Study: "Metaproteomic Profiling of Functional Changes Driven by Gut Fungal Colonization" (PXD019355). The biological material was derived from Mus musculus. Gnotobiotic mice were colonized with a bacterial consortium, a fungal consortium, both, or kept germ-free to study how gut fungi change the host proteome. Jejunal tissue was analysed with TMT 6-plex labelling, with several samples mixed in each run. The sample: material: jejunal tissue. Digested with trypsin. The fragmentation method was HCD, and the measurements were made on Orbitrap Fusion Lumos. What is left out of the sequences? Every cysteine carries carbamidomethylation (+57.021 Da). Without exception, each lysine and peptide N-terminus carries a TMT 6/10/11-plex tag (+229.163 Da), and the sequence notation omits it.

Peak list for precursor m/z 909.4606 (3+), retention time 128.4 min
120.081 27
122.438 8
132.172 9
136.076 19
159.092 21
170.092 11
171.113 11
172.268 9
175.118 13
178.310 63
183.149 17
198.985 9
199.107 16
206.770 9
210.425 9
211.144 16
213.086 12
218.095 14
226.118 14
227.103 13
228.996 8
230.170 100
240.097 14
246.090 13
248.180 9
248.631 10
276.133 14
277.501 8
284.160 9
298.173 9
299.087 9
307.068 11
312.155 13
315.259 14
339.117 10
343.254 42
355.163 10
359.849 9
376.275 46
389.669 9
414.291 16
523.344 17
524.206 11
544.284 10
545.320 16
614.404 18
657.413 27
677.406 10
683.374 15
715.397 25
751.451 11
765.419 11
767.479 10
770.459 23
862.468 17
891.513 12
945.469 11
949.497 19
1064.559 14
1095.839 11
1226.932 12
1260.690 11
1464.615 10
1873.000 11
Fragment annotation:
mz,ion
230.17,tag ion
376.28,y1
343.25,b1
120.08,imm F
715.40,b4
159.09,imm W
949.50,b6
862.47,b5
523.34,y2
414.29,b2
683.37,y3
315.26,a1
945.47,y5
355.16,int. PEQ
Candidate peptides:
* LAWDFSPEQLDHLFDCFK: secure
PTMs: only the fixed ones; Elemental formula: C122[13C]8H186N26[15N]2O34S; Backbone bonds with an ion: 9 of 17; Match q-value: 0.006; From protein: Ubiquitin carboxyl-terminal hydrolase 9X (Usp9x, P70398); Protein's organism: Mus musculus; Measured neutral mass: 2725.360 Da; Order not shown by the fragments: W3-D4, P7-L13, F14-D15